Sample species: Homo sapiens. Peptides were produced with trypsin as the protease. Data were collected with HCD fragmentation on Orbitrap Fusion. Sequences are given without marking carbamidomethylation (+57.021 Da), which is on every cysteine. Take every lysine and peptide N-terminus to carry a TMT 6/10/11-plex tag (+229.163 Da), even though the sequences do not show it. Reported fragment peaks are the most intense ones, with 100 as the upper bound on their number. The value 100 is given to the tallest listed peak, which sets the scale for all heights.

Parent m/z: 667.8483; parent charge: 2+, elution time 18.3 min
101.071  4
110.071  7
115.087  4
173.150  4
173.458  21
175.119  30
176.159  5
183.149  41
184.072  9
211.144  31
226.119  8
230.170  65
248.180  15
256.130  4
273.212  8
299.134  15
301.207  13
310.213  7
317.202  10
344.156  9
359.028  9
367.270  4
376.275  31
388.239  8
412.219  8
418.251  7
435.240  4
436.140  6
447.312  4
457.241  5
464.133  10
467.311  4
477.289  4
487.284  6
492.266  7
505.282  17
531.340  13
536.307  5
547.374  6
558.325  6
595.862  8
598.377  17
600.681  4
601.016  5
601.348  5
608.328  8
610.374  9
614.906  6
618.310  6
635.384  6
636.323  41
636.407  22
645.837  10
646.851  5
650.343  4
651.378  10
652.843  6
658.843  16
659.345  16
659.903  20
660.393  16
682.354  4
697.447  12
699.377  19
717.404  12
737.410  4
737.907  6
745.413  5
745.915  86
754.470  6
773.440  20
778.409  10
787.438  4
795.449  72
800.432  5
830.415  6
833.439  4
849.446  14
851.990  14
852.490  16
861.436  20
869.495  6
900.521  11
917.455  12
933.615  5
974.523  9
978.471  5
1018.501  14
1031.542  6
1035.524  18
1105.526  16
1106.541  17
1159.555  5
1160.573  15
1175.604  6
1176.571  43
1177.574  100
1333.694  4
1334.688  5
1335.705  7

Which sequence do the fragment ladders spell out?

The precursor sits at m/z 667.8483 with charge 2+, so the neutral mass is 1333.682 Da.

y ladder as read from the C-terminus, with water plus a proton (19.018) as the base:
y1 175.119: +156.101 = R
y? 699.377: +524.258 = a gap of unknown composition
y? 830.415: +131.038 = M
y? 917.455: +87.040 = S
y? 1018.501: +101.046 = T
From the final y ion to the whole peptide (MH+): 316.19 = S with the terminal +229.16

b series, N-terminal end first, starting from the mass of a proton (1.007):
b1 317.202: +316.195 = S with the terminal +229.16
b2 418.251: +101.049 = T
b3 505.282: +87.031 = S
b4 636.323: +131.041 = M
b6 861.436: +225.113 = a gap that could be P + Q
b7 974.523: +113.087 = L/I
b8 1031.542: +57.019 = G
b9 1160.573: +129.031 = E
Beyond the last b ion, up to the whole peptide (MH+, less water): 156.11 = R

These steps get as far as STSM(225.113 Da)LGER, leaving the gaps open. Leu and Ile weigh the same, so both are written L.

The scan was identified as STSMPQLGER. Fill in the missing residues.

The gap of 225.113 is PQ, calculated 225.111.
Whole peptide: calculated 1333.686 Da, measured 1333.682.

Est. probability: 0.99
Explained peaks: 175.119 y1+, 699.377 y6+, 830.415 y7+, 917.455 y8+, 1018.501 y9+, 317.202 b1+, 418.251 b2+, 505.282 b3+, 636.323 b4+, 861.436 b6+, 974.523 b7+, 1031.542 b8+, 1160.573 b9+, 344.156 y3-NH3+, 457.241 y4-NH3+, 682.354 y6-NH3+, 618.310 b4-H2O+, 477.289 a3+, 608.328 a4+, 833.439 a6+, 658.843 prec-H2O++, 659.345 prec-NH3++, 1334.688 prec+, 101.071 Q immonium, 230.170 intact tag
Apparently also in the isolation window: AWANQCK [z=2] - 376.275 y1+, 487.284 b2+, 536.307 y2+, 558.325 b3+, 778.409 y4+, 849.446 y5+, 1035.524 y6+